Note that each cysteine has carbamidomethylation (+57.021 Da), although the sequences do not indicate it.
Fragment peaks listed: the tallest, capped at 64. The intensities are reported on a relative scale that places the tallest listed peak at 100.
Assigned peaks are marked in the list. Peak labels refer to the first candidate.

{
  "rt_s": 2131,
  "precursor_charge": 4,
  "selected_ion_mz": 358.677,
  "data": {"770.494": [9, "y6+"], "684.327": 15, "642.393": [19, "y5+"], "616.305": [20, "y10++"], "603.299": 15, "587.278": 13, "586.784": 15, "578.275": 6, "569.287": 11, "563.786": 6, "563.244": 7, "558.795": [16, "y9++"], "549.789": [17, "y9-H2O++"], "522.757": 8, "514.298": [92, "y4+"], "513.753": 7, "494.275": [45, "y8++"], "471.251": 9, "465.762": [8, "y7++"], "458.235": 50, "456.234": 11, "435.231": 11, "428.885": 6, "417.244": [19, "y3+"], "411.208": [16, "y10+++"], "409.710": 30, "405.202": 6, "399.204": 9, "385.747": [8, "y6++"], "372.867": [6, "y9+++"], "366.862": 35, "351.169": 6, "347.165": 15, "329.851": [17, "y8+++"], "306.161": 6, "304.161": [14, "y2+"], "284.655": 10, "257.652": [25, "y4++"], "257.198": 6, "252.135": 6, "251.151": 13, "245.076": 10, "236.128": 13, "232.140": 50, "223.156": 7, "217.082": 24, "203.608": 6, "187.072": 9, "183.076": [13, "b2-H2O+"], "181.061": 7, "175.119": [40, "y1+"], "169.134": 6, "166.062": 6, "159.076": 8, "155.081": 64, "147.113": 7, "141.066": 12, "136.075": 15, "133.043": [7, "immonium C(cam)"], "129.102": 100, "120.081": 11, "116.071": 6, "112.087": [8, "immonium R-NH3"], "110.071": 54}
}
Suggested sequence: EADEGCKKPLER
Match probability: 0.99
PTMs: only the fixed ones
Formula: C58H98N18O22S
Theoretical neutral mass: 1430.6824 Da
Bonds covered: 10 of 11
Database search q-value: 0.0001
Protein match: Regulation of nuclear pre-mRNA domain-containing protein 1B (Rprd1b, Q9CSU0)
Location: 95-106
Protein's organism: Mus musculus
Observed mass: 1430.679 Da

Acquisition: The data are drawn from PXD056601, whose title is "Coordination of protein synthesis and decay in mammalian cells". Sample origin: Mus musculus. Proteolytic enzyme: trypsin. MS instrument: Orbitrap Exploris 480 | fragmentation: HCD.